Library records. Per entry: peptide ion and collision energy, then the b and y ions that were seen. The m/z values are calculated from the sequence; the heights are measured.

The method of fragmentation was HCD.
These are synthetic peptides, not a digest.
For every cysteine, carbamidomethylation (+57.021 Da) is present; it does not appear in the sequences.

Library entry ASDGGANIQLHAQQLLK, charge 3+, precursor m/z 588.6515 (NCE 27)
1) mz 147.113 intensity 7 "y1"
2) mz 159.076 intensity 25 "b2"
3) mz 260.197 intensity 4 "y2"
4) mz 274.103 intensity 4 "b3"
5) mz 331.125 intensity 2 "b4"
6) mz 373.281 intensity 2 "y3"
7) mz 388.146 intensity 1 "b5"
8) mz 475.793 intensity 2 "y8++"
9) mz 501.340 intensity 1 "y4"
10) mz 539.822 intensity 7 "y9++"
11) mz 596.364 intensity 11 "y10++"
12) mz 629.398 intensity 2 "y5"
13) mz 653.385 intensity 23 "y11++"
14) mz 688.904 intensity 22 "y12++"
15) mz 700.435 intensity 6 "y6"
16) mz 717.415 intensity 31 "y13++"
17) mz 745.926 intensity 75 "y14++"
18) mz 803.439 intensity 100 "y15++"
19) mz 837.494 intensity 11 "y7"
20) mz 846.955 intensity 22 "y16++"
21) mz 950.578 intensity 6 "y8"
22) mz 1078.637 intensity 7 "y9"
23) mz 1191.721 intensity 2 "y10"

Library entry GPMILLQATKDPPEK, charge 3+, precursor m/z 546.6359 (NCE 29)
1) mz 147.113 intensity 16 "y1"
2) mz 155.081 intensity 29 "b2"
3) mz 187.108 intensity 1 "y3++"
4) mz 286.122 intensity 14 "b3"
5) mz 373.208 intensity 3 "y3"
6) mz 399.206 intensity 5 "b4"
7) mz 443.237 intensity 1 "y8++"
8) mz 470.261 intensity 100 "y4"
9) mz 507.267 intensity 6 "y9++"
10) mz 512.290 intensity 5 "b5"
11) mz 527.310 intensity 5 "b10++"
12) mz 563.809 intensity 12 "y10++"
13) mz 584.823 intensity 2 "b11++"
14) mz 620.351 intensity 24 "y11++"
15) mz 633.350 intensity 3 "b12++"
16) mz 676.893 intensity 26 "y12++"
17) mz 713.383 intensity 3 "y6"
18) mz 742.413 intensity 26 "y13++"
19) mz 814.430 intensity 6 "y7"
20) mz 885.468 intensity 9 "y8"
21) mz 1013.526 intensity 6 "y9"
22) mz 1126.610 intensity 2 "y10"

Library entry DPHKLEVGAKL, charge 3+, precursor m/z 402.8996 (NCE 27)
1) mz 132.102 intensity 36 "y1"
2) mz 213.087 intensity 14 "b2"
3) mz 244.166 intensity 9 "y5++"
4) mz 260.197 intensity 23 "y2"
5) mz 331.234 intensity 5 "y3"
6) mz 350.146 intensity 9 "b3"
7) mz 360.687 intensity 9 "b6++"
8) mz 365.229 intensity 45 "y7++"
9) mz 388.255 intensity 73 "y4"
10) mz 410.222 intensity 9 "b7++"
11) mz 429.276 intensity 18 "y8++"
12) mz 474.251 intensity 9 "b9++"
13) mz 487.324 intensity 36 "y5"
14) mz 497.806 intensity 100 "y9++"
15) mz 538.298 intensity 9 "b10++"
16) mz 546.332 intensity 5 "y10++"
17) mz 616.366 intensity 14 "y6"
18) mz 720.367 intensity 5 "b6"
19) mz 729.451 intensity 5 "y7"

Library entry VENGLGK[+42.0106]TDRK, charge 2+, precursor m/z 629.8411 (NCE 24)
1) mz 147.113 intensity 30 "y1"
2) mz 229.118 intensity 30 "b2"
3) mz 303.214 intensity 33 "y2"
4) mz 343.161 intensity 4 "b3"
5) mz 400.183 intensity 6 "b4"
6) mz 418.241 intensity 4 "y3"
7) mz 458.764 intensity 6 "y8++"
8) mz 513.267 intensity 5 "b5"
9) mz 515.786 intensity 100 "y9++"
10) mz 519.289 intensity 12 "y4"
11) mz 580.307 intensity 35 "y10++"
12) mz 689.394 intensity 6 "y5"
13) mz 746.416 intensity 64 "y6"
14) mz 859.500 intensity 12 "y7"
15) mz 916.521 intensity 20 "y8"
16) mz 956.468 intensity 20 "b9"
17) mz 1030.564 intensity 32 "y9"

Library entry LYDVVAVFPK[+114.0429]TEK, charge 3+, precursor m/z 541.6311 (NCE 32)
1) mz 147.113 intensity 9 "y1"
2) mz 276.155 intensity 1 "y2"
3) mz 277.155 intensity 6 "b2"
4) mz 358.701 intensity 27 "y5++"
5) mz 377.203 intensity 6 "y3"
6) mz 392.182 intensity 12 "b3"
7) mz 432.235 intensity 9 "y6++"
8) mz 491.250 intensity 8 "b4"
9) mz 590.318 intensity 5 "b5"
10) mz 619.341 intensity 14 "y4"
11) mz 661.356 intensity 15 "b6"
12) mz 716.394 intensity 100 "y5"
13) mz 760.424 intensity 6 "b7"
14) mz 863.462 intensity 33 "y6"
15) mz 962.531 intensity 10 "y7"
16) mz 1033.568 intensity 16 "y8"
17) mz 1132.636 intensity 5 "y9"

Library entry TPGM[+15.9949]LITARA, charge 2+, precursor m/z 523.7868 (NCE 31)
1) mz 199.108 intensity 14 "b2"
2) mz 246.156 intensity 2 "y2"
3) mz 256.129 intensity 8 "b3"
4) mz 317.193 intensity 5 "y3"
5) mz 396.226 intensity 3 "y7++"
6) mz 403.165 intensity 9 "b4"
7) mz 418.241 intensity 27 "y4"
8) mz 424.737 intensity 1 "y8++"
9) mz 473.263 intensity 100 "y9++"
10) mz 479.263 intensity 5 "b9++"
11) mz 516.249 intensity 4 "b5"
12) mz 531.325 intensity 30 "y5"
13) mz 629.333 intensity 3 "b6"
14) mz 644.409 intensity 27 "y6"
15) mz 791.444 intensity 8 "y7"
16) mz 848.466 intensity 24 "y8"
17) mz 945.519 intensity 2 "y9"

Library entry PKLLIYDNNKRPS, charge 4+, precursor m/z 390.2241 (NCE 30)
1) mz 106.050 intensity 3 "y1"
2) mz 203.103 intensity 14 "y2"
3) mz 226.155 intensity 9 "b2"
4) mz 226.665 intensity 2 "b4++"
5) mz 301.174 intensity 3 "y5++"
6) mz 331.830 intensity 2 "y8+++"
7) mz 339.239 intensity 18 "b3"
8) mz 358.196 intensity 22 "y6++"
9) mz 359.204 intensity 16 "y3"
10) mz 415.709 intensity 38 "y7++"
11) mz 452.323 intensity 17 "b4"
12) mz 487.299 intensity 11 "y4"
13) mz 497.241 intensity 100 "y8++"
14) mz 553.783 intensity 11 "y9++"
15) mz 565.407 intensity 2 "b5"
16) mz 601.342 intensity 7 "y5"
17) mz 610.325 intensity 1 "y10++"
18) mz 715.385 intensity 11 "y6"
19) mz 830.411 intensity 12 "y7"
20) mz 993.475 intensity 2 "y8"

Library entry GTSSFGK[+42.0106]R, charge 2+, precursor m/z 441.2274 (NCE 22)
1) mz 159.076 intensity 40 "b2"
2) mz 175.119 intensity 8 "y1"
3) mz 246.108 intensity 1 "b3"
4) mz 275.161 intensity 12 "y4++"
5) mz 318.677 intensity 5 "y5++"
6) mz 333.140 intensity 5 "b4"
7) mz 345.224 intensity 5 "y2"
8) mz 362.193 intensity 46 "y6++"
9) mz 402.246 intensity 79 "y3"
10) mz 412.717 intensity 8 "y7++"
11) mz 480.209 intensity 3 "b5"
12) mz 549.314 intensity 70 "y4"
13) mz 636.346 intensity 56 "y5"
14) mz 707.336 intensity 1 "b7"
15) mz 723.378 intensity 100 "y6"

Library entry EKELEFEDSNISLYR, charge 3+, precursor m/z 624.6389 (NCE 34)
1) mz 175.119 intensity 14 "y1"
2) mz 258.145 intensity 4 "b2"
3) mz 338.182 intensity 15 "y2"
4) mz 387.187 intensity 5 "b3"
5) mz 451.266 intensity 20 "y3"
6) mz 500.271 intensity 4 "b4"
7) mz 538.298 intensity 100 "y4"
8) mz 629.314 intensity 6 "b5"
9) mz 651.382 intensity 23 "y5"
10) mz 765.425 intensity 13 "y6"
11) mz 776.383 intensity 5 "b6"
12) mz 852.457 intensity 8 "y7"
13) mz 905.425 intensity 2 "b7"
14) mz 967.484 intensity 12 "y8"
15) mz 1020.452 intensity 3 "b8"
16) mz 1096.527 intensity 3 "y9"
17) mz 1107.484 intensity 1 "b9"
18) mz 1221.527 intensity 6 "b10"